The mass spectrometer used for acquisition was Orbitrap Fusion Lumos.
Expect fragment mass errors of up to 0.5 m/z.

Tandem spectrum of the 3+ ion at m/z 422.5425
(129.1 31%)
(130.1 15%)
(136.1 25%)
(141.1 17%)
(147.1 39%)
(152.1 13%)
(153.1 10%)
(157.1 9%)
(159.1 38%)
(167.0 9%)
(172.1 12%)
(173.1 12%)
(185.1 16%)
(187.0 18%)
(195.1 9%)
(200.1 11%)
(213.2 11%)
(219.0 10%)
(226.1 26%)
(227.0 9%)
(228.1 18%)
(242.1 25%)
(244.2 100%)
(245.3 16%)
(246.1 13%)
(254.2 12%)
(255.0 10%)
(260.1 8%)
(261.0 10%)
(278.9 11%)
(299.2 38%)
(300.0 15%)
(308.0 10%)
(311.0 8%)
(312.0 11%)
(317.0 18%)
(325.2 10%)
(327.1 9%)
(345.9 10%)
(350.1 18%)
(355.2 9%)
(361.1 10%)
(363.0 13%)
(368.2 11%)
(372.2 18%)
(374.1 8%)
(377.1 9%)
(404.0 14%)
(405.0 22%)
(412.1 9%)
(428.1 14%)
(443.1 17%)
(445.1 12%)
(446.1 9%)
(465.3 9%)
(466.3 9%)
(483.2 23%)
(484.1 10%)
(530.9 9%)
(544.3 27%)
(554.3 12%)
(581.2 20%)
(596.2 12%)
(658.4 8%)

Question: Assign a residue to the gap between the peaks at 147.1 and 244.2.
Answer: Delta = 97.1; match: proline (P) (residue mass 97.1).

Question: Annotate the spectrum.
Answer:
  147.1 y1
  244.2 y2
  372.2 y4
  242.1 b2
  466.3 b4
  581.2 b5
  412.1 b7²⁺
  129.1 y1-H2O
  226.1 y2-H2O
  355.2 y4-NH3
  368.2 b4-H3PO4
  299.2 b6-H3PO4²⁺

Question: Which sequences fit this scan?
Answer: KLS[Phospho]GDLEAGAPK, confident